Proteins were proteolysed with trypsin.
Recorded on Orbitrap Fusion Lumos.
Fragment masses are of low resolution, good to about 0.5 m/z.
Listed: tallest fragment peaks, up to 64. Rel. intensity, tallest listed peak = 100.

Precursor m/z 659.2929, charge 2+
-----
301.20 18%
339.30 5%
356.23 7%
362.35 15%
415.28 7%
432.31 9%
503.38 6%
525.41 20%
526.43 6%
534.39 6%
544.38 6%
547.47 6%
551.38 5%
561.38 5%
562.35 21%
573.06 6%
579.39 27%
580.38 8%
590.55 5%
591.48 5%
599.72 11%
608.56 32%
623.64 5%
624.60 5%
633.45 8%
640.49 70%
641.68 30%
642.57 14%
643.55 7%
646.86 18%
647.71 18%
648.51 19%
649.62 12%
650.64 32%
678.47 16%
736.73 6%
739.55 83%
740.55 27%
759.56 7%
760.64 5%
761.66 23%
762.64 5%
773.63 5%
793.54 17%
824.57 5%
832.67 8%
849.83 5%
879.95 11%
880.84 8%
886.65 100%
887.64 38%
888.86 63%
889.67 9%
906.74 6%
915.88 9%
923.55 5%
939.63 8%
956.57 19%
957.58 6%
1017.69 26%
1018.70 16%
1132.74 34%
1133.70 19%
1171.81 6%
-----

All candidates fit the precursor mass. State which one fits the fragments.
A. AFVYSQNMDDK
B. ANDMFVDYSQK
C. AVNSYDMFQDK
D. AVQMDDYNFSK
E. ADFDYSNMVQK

Option B: ANDMFVDYSQK. A count of matched b and y ions gives 2 for A, 15 for B, 3 for C, 4 for D and 2 for E.

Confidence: 0.99
Fragment assignments: 362.35 -> y3, 525.41 -> y4, 640.49 -> y5, 739.55 -> y6, 886.65 -> y7, 1017.69 -> y8, 1132.74 -> y9, 301.20 -> b3, 432.31 -> b4, 579.39 -> b5, 678.47 -> b6, 793.54 -> b7, 956.57 -> b8, 415.28 -> b4-NH3, 561.38 -> b5-H2O, 562.35 -> b5-NH3, 939.63 -> b8-NH3, 551.38 -> a5, 650.64 -> prec-H2O++, 526.43 -> y4 iso1, 580.38 -> b5 iso1, 641.68 -> y5 iso1, 740.55 -> y6 iso1, 887.64 -> y7 iso1, 957.58 -> b8 iso1, 1018.70 -> y8 iso1, 1133.70 -> y9 iso1